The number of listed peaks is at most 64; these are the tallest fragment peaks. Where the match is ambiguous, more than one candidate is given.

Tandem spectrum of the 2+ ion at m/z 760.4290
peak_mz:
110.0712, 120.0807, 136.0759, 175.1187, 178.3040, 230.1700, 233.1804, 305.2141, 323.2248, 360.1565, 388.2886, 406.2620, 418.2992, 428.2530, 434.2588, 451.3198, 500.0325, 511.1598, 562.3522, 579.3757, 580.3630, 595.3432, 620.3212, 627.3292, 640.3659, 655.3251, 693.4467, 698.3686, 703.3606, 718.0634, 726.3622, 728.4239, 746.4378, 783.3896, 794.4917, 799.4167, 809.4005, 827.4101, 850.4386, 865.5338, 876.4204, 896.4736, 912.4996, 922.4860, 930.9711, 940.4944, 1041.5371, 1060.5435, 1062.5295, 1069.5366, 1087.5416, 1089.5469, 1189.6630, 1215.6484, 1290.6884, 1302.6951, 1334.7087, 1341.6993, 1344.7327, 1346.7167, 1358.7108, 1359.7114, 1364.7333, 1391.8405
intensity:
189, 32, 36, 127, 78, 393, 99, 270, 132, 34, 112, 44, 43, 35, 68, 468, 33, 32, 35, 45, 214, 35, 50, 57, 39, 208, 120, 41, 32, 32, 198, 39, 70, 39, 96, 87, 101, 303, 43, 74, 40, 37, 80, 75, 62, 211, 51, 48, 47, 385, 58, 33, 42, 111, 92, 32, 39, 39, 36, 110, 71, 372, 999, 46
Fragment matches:
451.3198 y1
580.3630 y2
693.4467 y3
434.2588 b1
698.3686 b3
827.4101 b4
940.4944 b5
1069.5366 b6
562.3522 y2-H2O
809.4005 b4-H2O
922.4860 b5-H2O
406.2620 a1
799.4167 a4
912.4996 a5
1041.5371 a6
136.0759 immonium Y
305.2141 cleaved tag
Candidate: (tmtpro)-ETYELEK(tmtpro), high, 90%
PTMs: a TMTpro tag on the N-terminus and a TMTpro tag on K7
Protein: Mitochondrial assembly of ribosomal large subunit protein 1 (Malsu1, Q9CWV0)
Order taken from the database: T2-Y3

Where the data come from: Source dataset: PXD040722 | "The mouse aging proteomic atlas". The sample was taken from Mus musculus. Sample conditions: strain: C57BL/6J; genotype: wild type; mixed in run: ages 6, 15, 24 and 30 months. Proteins were cut into peptides with trypsin. Spectra were acquired on Orbitrap Fusion Lumos.